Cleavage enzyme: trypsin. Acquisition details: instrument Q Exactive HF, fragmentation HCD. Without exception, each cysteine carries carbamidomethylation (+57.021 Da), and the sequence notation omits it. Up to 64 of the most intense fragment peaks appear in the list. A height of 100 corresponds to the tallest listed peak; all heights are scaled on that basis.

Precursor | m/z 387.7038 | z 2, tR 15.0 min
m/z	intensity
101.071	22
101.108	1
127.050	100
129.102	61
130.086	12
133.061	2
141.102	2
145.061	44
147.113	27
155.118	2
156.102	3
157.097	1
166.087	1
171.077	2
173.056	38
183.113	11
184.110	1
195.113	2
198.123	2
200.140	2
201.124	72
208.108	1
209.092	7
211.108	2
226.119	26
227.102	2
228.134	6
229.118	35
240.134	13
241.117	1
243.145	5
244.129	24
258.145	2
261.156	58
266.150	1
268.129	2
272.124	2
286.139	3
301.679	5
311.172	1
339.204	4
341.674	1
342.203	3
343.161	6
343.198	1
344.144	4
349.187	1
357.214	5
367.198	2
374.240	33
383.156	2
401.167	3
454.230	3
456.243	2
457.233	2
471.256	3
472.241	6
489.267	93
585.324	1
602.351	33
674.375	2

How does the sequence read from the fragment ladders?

Taking the precursor at m/z 387.7038 with its charge of 2+, we get a neutral mass of 773.393 Da.

y series from the C-terminal end, starting value H2O + H+ (19.018):
y1 147.113: +128.095 = K
y2 261.156: +114.043 = N
y3 374.240: +113.084 = L/I
y4 489.267: +115.027 = D
y5 602.351: +113.084 = L/I
Final y -> MH+: 172.05 = tentatively D + G, order unknown

b series from the N-terminal end, starting value H+ (1.007):
b2 173.056: +172.049 = tentatively D + G, order unknown
b3 286.139: +113.083 = L/I
b4 401.167: +115.028 = D
From the last b ion to the whole peptide (MH+, less water): 355.22 = a gap that this step does not resolve

Together the steps give <gap 172.049>LDLNK, with each open stretch written as its mass. I and L are not distinguished.

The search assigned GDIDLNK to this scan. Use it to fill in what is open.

GD accounts for the 172.049 gap (calc. 172.048).
Total: 773.392 Da calculated, 773.393 Da from the precursor.

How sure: high
Labelled peaks: 101.108 -> K immonium | 129.102 -> y1-H2O | 130.086 -> y1-NH3 | 145.061 -> a2 | 147.113 -> y1 | 173.056 -> b2 | 200.140 -> int. LN-CO | 201.124 -> int. DI-CO | 228.134 -> int. LN | 229.118 -> int. DI | 243.145 -> y2-H2O | 244.129 -> y2-NH3 | 258.145 -> a3 | 261.156 -> y2 | 268.129 -> b3-H2O | 286.139 -> b3 | 301.679 -> y5++ | 342.203 -> int. IDL | 343.161 -> int. DLN | 344.144 -> int. DID | 357.214 -> y3-NH3 | 374.240 -> y3 | 383.156 -> b4-H2O | 401.167 -> b4 | 456.243 -> int. IDLN | 471.256 -> y4-H2O | 472.241 -> y4-NH3 | 489.267 -> y4 | 585.324 -> y5-NH3 | 602.351 -> y5